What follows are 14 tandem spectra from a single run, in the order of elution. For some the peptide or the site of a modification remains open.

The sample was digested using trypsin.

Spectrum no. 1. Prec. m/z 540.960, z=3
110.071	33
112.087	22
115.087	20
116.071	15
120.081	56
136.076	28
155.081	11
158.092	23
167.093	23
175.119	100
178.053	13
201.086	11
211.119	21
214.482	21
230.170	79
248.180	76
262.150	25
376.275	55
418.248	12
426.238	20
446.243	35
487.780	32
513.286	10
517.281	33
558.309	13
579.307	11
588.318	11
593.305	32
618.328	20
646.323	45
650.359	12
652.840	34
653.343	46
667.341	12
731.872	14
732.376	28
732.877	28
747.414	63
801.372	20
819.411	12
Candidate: (tmt)-SEAEARPTNFIR at M+1
Reliability: 90%
Elemental formula: C67[13C]4H115N20[15N]O22 | Matched intensity: 49% | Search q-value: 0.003
Ion assignments: 175.119 (y1); 650.359 (y5); 747.414 (y6); 487.780 (y8++); 446.243 (b2); 517.281 (b3); 646.323 (b4); 593.305 (b9++); 158.092 (y1-NH3); 579.307 (y10-NH3++); 418.248 (a2); 618.328 (a4); 112.087 (immonium R-NH3); 120.081 (immonium F); 230.170 (whole tag)

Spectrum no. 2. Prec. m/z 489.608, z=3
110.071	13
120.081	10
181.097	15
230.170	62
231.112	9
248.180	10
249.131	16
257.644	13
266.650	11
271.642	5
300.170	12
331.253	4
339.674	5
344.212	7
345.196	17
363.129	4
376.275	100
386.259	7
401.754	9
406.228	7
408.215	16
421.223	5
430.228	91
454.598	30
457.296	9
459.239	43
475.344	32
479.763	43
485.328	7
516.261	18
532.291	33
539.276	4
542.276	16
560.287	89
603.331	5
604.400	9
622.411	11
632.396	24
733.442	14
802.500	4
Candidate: unidentified

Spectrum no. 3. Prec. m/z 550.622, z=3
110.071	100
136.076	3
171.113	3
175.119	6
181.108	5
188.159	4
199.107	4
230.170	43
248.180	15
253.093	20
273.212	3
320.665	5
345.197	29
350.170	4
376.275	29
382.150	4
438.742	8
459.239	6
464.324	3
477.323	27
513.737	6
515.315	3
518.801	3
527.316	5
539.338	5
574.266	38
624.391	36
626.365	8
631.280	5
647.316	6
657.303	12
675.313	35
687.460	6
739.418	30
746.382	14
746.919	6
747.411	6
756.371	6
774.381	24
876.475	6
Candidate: (tmt)-N(deam)NDTVHDFTK(tmt)
Reliability: 98%
Elemental formula: C66[13C]8H114N16[15N]2O24 | Matched intensity: 81% | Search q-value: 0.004
Ion assignments: 376.275 (y1); 477.323 (y2); 624.391 (y3); 739.418 (y4); 876.475 (y5); 438.742 (y5++); 345.197 (b1); 459.239 (b2); 574.266 (b3); 675.313 (b4); 774.381 (b5); 513.737 (b7++); 657.303 (b4-H2O); 756.371 (b5-H2O); 647.316 (a4); 746.382 (a5); 253.093 (internal-HD); 110.071 (immonium H); 230.170 (whole tag)

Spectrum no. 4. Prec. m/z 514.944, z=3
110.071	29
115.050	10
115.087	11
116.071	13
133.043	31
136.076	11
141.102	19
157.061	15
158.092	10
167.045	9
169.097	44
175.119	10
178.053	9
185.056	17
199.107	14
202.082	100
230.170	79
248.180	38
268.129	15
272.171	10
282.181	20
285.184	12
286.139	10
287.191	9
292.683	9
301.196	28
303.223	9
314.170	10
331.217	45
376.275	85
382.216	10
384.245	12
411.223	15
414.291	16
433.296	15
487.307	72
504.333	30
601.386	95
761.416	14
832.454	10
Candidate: SNVPALEAC(cam)PQK(tmt)
Reliability: 99%
Elemental formula: C63[13C]4H112N17[15N]O21S | Matched intensity: 67% | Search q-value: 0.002
Ion assignments: 376.275 (y1); 504.333 (y2); 601.386 (y3); 301.196 (y3++); 761.416 (y4); 832.454 (y5); 202.082 (b2); 487.307 (y2-NH3); 292.683 (y3-NH3++); 185.056 (b2-NH3); 141.102 (internal-PA-CO); 169.097 (internal-PA); 282.181 (internal-PAL); 314.170 (internal-ALE); 411.223 (internal-PALE); 133.043 (immonium C(cam)); 230.170 (whole tag)

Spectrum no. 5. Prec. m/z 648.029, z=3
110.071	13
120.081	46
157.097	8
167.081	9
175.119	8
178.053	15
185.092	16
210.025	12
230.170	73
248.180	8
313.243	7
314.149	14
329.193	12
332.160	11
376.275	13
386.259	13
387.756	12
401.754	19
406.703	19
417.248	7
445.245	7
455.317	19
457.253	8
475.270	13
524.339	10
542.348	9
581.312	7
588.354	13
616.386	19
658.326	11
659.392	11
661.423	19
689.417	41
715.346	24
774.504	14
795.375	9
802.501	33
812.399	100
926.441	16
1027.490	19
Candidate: K(tmt)PSFLITNPGSNQGPR
Reliability: 99%
Elemental formula: C83[13C]4H141N24[15N]O25 | Matched intensity: 78% | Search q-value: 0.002
Ion assignments: 175.119 (y1); 329.193 (y3); 457.253 (y4); 658.326 (y6); 715.346 (y7); 812.399 (y8); 406.703 (y8++); 926.441 (y9); 1027.490 (y10); 455.317 (b2); 542.348 (b3); 689.417 (b4); 802.501 (b5); 401.754 (b5++); 795.375 (y8-NH3); 524.339 (b3-H2O); 661.423 (a4); 774.504 (a5); 157.097 (internal-PS-CO); 167.081 (internal-PS-H2O); 185.092 (internal-PS); 314.149 (internal-PSF-H2O); 332.160 (internal-PSF); 445.245 (internal-PSFL); 120.081 (immonium F); 230.170 (whole tag)

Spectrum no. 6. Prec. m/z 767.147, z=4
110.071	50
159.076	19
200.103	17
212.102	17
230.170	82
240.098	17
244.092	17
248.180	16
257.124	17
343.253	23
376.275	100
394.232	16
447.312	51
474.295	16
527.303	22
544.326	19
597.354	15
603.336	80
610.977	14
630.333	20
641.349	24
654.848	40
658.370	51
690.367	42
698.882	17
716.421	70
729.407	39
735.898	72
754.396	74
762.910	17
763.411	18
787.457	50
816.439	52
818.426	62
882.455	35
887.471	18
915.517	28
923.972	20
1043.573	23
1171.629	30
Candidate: (tmt)-LMEIAQQQHAQQQTAGADASANN(-nh3)AK(tmt)
Reliability: 35%
Ion assignments: 376.275 (y1); 447.312 (y2); 544.326 (y3); 658.370 (y4); 729.407 (y5); 816.439 (y6); 887.471 (y7); 343.253 (b1); 474.295 (b2); 603.336 (b3); 716.421 (b4); 787.457 (b5); 915.517 (b6); 1043.573 (b7); 1171.629 (b8); 654.848 (b9++); 690.367 (b10++); 754.396 (b11++); 818.426 (b12++); 882.455 (b13++); 527.303 (y3-NH3); 641.349 (y4-NH3); 923.972 (b14-H2O++); 159.076 (internal-AS); 200.103 (internal-AQ); 244.092 (internal-GAD); 257.124 (internal-QQ); 110.071 (immonium H); 230.170 (whole tag)

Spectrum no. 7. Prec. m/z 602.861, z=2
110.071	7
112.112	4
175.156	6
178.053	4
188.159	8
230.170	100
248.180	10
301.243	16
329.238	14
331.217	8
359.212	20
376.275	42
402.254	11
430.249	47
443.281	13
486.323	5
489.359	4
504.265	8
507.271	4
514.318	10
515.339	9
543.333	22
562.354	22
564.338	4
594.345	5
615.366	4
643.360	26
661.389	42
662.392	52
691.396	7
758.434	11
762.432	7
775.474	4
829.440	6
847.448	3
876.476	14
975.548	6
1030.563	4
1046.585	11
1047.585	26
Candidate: (tmt)-EAIPGMK(tmt) at M+1
Reliability: 90%
Elemental formula: C48[13C]8H96N10[15N]2O14S | Matched intensity: 57% | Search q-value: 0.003
Ion assignments: 376.275 (y1); 564.338 (y3); 661.389 (y4); 359.212 (b1); 430.249 (b2); 543.333 (b3); 331.217 (a1); 402.254 (a2); 515.339 (a3); 230.170 (whole tag); 662.392 (y4 iso1)

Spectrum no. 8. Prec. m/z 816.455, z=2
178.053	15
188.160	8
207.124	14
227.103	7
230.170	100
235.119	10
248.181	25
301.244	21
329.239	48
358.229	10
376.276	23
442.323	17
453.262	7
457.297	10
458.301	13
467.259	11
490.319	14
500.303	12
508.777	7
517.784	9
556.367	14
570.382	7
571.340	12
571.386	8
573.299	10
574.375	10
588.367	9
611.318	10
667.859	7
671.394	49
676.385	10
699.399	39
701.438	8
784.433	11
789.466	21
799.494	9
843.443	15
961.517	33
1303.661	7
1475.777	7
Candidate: (tmt)-VLNN(deam)GDLGENK(tmt)
Reliability: 99%
Elemental formula: C64[13C]8H120N16[15N]2O24 | Matched intensity: 55% | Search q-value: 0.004
Ion assignments: 376.276 (y1); 490.319 (y2); 676.385 (y4); 789.466 (y5); 961.517 (y7); 1303.661 (y10); 329.239 (b1); 442.323 (b2); 556.367 (b3); 671.394 (b4); 843.443 (b6); 301.244 (a1); 230.170 (whole tag)

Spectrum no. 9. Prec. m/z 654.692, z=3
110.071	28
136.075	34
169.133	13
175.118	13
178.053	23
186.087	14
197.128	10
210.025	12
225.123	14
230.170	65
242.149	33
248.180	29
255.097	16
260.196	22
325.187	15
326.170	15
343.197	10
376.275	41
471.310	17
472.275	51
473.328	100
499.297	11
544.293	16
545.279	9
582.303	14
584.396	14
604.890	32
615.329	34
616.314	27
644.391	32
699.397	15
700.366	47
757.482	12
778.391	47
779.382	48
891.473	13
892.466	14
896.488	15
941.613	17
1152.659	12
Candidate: (tmt)-AN(deam)EAYLQGQLGNPK(tmt)
Reliability: 80%
Could also be: (tmt)-ANEAYLQGQ(deam)LGNPK(tmt) (5%); (tmt)-ANEAYLQ(deam)GQLGNPK(tmt) (5%)
Ion assignments, assuming the first: 376.275 (y1); 473.328 (y2); 644.391 (y4); 757.482 (y5); 545.279 (b3); 616.314 (b4); 779.382 (b5); 892.466 (b6); 136.075 (immonium Y); 230.170 (whole tag)

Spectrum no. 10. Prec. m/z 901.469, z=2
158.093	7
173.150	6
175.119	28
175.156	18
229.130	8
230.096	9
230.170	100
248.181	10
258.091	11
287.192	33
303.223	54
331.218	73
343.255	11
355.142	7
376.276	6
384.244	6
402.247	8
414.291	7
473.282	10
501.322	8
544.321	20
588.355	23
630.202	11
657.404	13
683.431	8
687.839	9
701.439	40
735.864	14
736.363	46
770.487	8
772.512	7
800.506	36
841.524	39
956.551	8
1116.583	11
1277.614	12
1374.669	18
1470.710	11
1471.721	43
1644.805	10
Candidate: (tmt)-TPPC(cam)C(cam)DALIAAGVAR at M+1
Reliability: 99%
Elemental formula: C73[13C]4H130N21[15N]O23S2 | Matched intensity: 64% | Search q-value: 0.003
Ion assignments: 175.119 (y1); 402.247 (y4); 473.282 (y5); 544.321 (y6); 657.404 (y7); 770.487 (y8); 841.524 (y9); 956.551 (y10); 1116.583 (y11); 1470.710 (y14); 735.864 (y14++); 331.218 (b1); 158.093 (y1-NH3); 229.130 (y2-NH3); 303.223 (a1); 355.142 (internal-PPC(cam)); 630.202 (internal-PPC(cam)C(cam)D); 230.170 (whole tag); 736.363 (y14++ iso1); 1471.721 (y14 iso1)

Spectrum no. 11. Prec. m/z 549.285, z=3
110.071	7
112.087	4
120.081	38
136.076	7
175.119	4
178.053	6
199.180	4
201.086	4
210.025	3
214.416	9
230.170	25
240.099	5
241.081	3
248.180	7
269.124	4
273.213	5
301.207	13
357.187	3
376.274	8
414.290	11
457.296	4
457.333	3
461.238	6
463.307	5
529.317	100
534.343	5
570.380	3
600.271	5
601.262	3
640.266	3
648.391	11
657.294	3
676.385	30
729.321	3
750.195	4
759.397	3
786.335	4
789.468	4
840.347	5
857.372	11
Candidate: (tmt)-ALDFIAERENQQ(-nh3)
Reliability: 35%
Could also be: (tmt)-ALDFIAERENQ(-nh3)Q (35%)
Ion assignments, assuming the first: 657.294 (y5); 786.335 (y6); 857.372 (y7); 301.207 (b1); 414.290 (b2); 529.317 (b3); 676.385 (b4); 789.468 (b5); 240.099 (y2-H2O); 241.081 (y2-NH3); 640.266 (y5-NH3); 840.347 (y7-NH3); 273.213 (a1); 648.391 (a4); 201.086 (internal-AE); 357.187 (internal-AER); 461.238 (internal-FIAE); 112.087 (immonium R-NH3); 120.081 (immonium F); 230.170 (whole tag)

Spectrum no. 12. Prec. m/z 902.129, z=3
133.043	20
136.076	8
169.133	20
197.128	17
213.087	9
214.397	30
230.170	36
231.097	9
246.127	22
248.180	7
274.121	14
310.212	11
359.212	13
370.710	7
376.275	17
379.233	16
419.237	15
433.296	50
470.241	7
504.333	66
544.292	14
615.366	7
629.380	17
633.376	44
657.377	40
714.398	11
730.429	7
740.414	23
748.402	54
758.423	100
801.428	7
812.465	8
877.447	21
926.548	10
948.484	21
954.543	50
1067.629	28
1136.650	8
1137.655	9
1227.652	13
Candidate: (tmt)-EQGLTPVLC(cam)IGETEAEN(deam)EAGK(tmt)
Reliability: 99%
Elemental formula: C109[13C]8H192N26[15N]2O42S | Matched intensity: 86% | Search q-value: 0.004
Ion assignments: 376.275 (y1); 433.296 (y2); 504.333 (y3); 633.376 (y4); 748.402 (y5); 877.447 (y6); 948.484 (y7); 359.212 (b1); 544.292 (b3); 657.377 (b4); 758.423 (b5); 954.543 (b7); 1067.629 (b8); 1227.652 (b9); 615.366 (y4-H2O); 470.241 (b2-NH3); 740.414 (b5-H2O); 629.380 (a4); 730.429 (a5); 926.548 (a7); 169.133 (internal-PV-CO); 197.128 (internal-PV); 213.087 (internal-ET-H2O); 231.097 (internal-ET); 246.127 (internal-LC(cam)-CO); 274.121 (internal-LC(cam)); 310.212 (internal-PVL); 133.043 (immonium C(cam)); 230.170 (whole tag)

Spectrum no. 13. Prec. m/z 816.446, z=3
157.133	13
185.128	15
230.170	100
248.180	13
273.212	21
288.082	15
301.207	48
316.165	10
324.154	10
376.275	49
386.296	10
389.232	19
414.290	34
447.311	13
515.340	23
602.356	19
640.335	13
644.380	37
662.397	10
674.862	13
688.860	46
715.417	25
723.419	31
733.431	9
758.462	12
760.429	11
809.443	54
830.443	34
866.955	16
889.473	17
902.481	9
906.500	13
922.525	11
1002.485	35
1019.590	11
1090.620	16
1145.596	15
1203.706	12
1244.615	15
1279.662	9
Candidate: (tmt)-ALTEAN(deam)GDIELAIENMRK(tmt)
Reliability: 99%
Elemental formula: C99[13C]8H181N25[15N]2O35S | Matched intensity: 79% | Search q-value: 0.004
Ion assignments: 376.275 (y1); 389.232 (y4++); 906.500 (y5); 1019.590 (y6); 1090.620 (y7); 1203.706 (y8); 602.356 (y8++); 723.419 (y10++); 809.443 (y12++); 866.955 (y13++); 902.481 (y14++); 301.207 (b1); 414.290 (b2); 515.340 (b3); 644.380 (b4); 715.417 (b5); 830.443 (b6); 1002.485 (b8); 1244.615 (b10); 760.429 (y4-NH3); 889.473 (y5-NH3); 273.212 (a1); 386.296 (a2); 157.133 (internal-LA-CO); 185.128 (internal-LA); 288.082 (internal-N(deam)GD); 230.170 (whole tag)

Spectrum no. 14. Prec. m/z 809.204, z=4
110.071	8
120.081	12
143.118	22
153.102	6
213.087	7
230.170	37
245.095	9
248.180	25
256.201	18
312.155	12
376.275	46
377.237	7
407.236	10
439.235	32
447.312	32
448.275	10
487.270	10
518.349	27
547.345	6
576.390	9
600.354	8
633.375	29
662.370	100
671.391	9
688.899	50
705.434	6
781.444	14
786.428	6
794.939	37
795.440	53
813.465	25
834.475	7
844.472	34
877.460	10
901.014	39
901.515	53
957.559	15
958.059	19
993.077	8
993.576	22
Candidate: (tmt)-GAELANSFK(tmt)PDVIIALGGGSPM(ox)DAAK(tmt) at M+1
Reliability: 98%
Elemental formula: C135[13C]12H241N32[15N]3O43S | Matched intensity: 73% | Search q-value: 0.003
Ion assignments: 376.275 (y1); 447.312 (y2); 518.349 (y3); 633.375 (y4); 877.460 (y6); 439.235 (y6++); 487.270 (b3); 600.354 (b4); 671.391 (b5); 688.899 (b9++); 794.939 (b11++); 844.472 (b12++); 901.014 (b13++); 957.559 (b14++); 993.077 (b15++); 813.465 (y6-CH4SO); 407.236 (y6-CH4SO++); 786.428 (b11-NH3++); 213.087 (internal-PD); 245.095 (internal-PM(ox)); 312.155 (internal-PDV); 120.081 (immonium F); 230.170 (whole tag); 795.440 (b11++ iso1); 901.515 (b13++ iso1); 958.059 (b14++ iso1); 993.576 (b15++ iso1)